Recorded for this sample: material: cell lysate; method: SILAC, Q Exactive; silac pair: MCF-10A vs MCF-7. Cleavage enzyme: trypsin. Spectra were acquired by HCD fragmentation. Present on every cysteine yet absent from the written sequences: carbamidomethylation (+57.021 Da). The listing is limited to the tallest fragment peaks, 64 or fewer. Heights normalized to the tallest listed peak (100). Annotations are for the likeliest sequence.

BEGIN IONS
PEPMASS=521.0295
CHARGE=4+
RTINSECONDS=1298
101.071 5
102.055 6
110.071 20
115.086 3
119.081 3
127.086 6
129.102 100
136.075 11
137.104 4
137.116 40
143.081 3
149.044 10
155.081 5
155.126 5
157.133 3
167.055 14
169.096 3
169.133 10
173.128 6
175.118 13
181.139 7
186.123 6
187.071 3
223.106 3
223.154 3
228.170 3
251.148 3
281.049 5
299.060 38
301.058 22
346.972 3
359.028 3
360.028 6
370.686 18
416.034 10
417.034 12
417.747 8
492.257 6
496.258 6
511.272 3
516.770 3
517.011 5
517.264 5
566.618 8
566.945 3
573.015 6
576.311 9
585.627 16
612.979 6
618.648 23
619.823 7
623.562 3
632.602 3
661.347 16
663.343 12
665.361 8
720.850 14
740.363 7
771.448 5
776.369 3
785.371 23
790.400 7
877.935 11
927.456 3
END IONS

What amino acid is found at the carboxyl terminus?
R, that is, arginine.

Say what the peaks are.
175.118: y1 | 417.747: y6^2 | 576.311: y9^2 | 619.823: y10^2 | 663.343: y11^2 | 720.850: y12^2 | 785.371: y13^2 | 566.618: y14^3 | 877.935: y15^2 | 585.627: y15^3 | 927.456: y16^2 | 618.648: y16^3 | 661.347: y17^3 | 496.258: y17^4 | 228.170: b2 | 776.369: y13-H2O^2 | 516.770: prec-NH3^4 | 102.055: immonium E

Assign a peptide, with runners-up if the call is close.
VKVGKEDSSSTEFVEKRR, 99%